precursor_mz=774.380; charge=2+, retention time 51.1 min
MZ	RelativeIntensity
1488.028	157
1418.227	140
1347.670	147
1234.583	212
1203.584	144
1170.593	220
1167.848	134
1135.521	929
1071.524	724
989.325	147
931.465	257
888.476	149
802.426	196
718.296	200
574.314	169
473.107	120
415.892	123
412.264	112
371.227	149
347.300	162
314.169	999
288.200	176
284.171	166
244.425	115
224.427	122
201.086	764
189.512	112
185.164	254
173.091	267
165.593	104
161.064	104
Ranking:
* AELVGM[Oxidation]EDLADQIK (confidence 90%)
Modified residues: oxidation on M6 | Chemical formula: C65H110N16O25S | Calculated mass: 1546.7549 Da | Backbone bonds with an ion: 6 of 13 | Observed mass: 1546.745 Da
Fragment annotation: 574.314 -> y5 | 802.426 -> y7 +DL | 931.465 -> y8 +E | 1135.521 -> y10 +GM[Oxidation] | 1234.583 -> y11 +V | 1347.670 -> y12 +L | 201.086 -> b2 +AE | 314.169 -> b3 +L | 371.227 -> y3-NH3 | 1071.524 -> y10-CH4SO | 1170.593 -> y11-CH4SO | 173.091 -> a2

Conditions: Digestion: trypsin. Mass spectrometer Orbitrap Fusion Lumos, fragmentation HCD.